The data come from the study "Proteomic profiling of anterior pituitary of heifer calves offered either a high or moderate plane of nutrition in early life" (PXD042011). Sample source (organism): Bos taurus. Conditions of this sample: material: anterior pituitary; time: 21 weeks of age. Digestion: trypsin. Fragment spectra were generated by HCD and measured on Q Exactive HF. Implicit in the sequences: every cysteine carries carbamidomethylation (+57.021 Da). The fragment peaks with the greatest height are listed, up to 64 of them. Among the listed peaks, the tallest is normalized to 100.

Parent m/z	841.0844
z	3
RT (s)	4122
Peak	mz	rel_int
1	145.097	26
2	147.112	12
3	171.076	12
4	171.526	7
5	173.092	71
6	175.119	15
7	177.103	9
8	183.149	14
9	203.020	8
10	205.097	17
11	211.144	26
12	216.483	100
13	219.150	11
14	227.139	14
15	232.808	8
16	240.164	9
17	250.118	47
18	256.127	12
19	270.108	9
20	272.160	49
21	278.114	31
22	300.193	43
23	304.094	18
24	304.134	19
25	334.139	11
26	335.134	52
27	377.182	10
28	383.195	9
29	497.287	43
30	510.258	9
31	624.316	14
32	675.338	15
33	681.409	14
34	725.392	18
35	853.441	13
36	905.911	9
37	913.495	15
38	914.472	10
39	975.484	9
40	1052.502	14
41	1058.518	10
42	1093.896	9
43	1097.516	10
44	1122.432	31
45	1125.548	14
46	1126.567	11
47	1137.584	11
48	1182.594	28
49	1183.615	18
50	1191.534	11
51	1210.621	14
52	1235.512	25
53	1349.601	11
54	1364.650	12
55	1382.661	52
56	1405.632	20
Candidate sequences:
  TAVFGFETQETKGPDTMALPQPR - highly likely, 90%
Formula: C111H173N29O36S; Theoretical neutral mass: 2520.2319 Da; Precursor mass error: -0.2 ppm; From protein: Major vault protein (MVP, Q3SYU9); Protein positions: 601-623; Organism: Bos taurus
Fragment ions: 145.097 (a2), 173.092 (b2), 175.119 (y1), 270.108 (internal GPD), 272.160 (b3), 304.134 (internal TMA), 334.139 (internal GFE), 497.287 (y4), 681.409 (y6), 913.495 (y8), 1052.502 (b20-H2O++), 1125.548 (b21++), 1182.594 (y11), 1210.621 (y22++)